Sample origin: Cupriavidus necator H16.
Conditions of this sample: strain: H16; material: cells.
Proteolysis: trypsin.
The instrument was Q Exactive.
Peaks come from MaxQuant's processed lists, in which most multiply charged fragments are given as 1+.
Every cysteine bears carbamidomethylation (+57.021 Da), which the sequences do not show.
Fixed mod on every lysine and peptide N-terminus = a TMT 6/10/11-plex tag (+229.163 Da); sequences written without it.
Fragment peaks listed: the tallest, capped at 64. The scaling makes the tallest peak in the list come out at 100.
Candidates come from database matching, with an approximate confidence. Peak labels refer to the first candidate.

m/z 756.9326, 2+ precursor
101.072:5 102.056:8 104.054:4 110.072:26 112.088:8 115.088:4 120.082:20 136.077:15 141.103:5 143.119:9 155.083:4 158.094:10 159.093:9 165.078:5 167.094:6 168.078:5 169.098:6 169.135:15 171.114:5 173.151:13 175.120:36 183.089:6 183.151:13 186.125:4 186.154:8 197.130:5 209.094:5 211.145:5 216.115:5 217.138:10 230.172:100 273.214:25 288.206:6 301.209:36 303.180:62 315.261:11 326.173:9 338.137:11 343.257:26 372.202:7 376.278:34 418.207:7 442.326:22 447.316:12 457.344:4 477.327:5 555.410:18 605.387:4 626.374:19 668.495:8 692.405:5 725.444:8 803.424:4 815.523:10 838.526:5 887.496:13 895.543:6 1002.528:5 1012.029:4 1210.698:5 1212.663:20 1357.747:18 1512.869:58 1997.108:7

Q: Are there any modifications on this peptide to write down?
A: Yes. Reportable: deamidation on N10.

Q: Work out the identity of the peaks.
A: y1 +R (175.120) | y3 +GA (303.180) | y4 +N[Deamidated] (418.207) | y9 (887.496) | y10 +D (1002.528) | y12 +PI (1212.663) | b1 +A (301.209) | b4 +PID (626.374) | b5 +V (725.444) | b6 +L (838.526) | b7 +G (895.543) | b10 +LSN[Deamidated] (1210.698) | y1-NH3 (158.094) | a1 (273.214) | parent (1512.869) | int. PID (326.173) | imm. R-NH3 (112.088) | whole tag (230.172)

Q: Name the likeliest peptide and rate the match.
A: APIDVLGLSN[Deamidated]GAR 99%

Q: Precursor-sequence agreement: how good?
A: Referenced to the computed m/z of 756.9328, the error is -0.3 ppm.

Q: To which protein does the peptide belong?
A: Dehydrogenase with different specificities (Related to short-chain alcohol dehydrogenases) (H16_A0931, Q0KD44), residues 148 to 160.

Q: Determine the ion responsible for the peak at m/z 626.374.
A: The peak at m/z 626.374 is the ion b4, which here means the first 4 residues (APID), charge 1+.